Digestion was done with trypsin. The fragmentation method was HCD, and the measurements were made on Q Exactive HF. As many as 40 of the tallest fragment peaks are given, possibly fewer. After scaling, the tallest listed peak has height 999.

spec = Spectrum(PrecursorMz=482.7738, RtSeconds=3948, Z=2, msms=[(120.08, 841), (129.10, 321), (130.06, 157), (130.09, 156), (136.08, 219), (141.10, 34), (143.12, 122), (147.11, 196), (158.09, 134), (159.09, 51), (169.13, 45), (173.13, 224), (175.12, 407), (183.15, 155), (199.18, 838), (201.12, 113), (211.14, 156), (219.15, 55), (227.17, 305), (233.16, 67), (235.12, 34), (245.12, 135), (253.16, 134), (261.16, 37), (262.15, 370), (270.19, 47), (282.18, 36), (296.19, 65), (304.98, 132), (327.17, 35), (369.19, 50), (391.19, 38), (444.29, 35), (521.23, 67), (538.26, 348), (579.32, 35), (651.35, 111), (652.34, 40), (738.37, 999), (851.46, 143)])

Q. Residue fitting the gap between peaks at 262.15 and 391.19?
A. The gap is 129.04, which matches glutamate (E), residue mass 129.04.

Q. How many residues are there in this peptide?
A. 8 amino acid residues.

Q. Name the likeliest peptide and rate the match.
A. LLSIFESR
Confidence: very strong

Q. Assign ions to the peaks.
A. 120.08 imm F | 158.09 y1-NH3 | 173.13 int. LS-CO | 175.12 y1 | 199.18 a2 | 201.12 int. LS | 227.17 b2 | 233.16 int. IF-CO | 245.12 y2-NH3 | 261.16 int. IF | 262.15 y2 | 296.19 b3-H2O | 391.19 y3 | 521.23 y4-NH3 | 538.26 y4 | 651.35 y5 | 738.37 y6 | 851.46 y7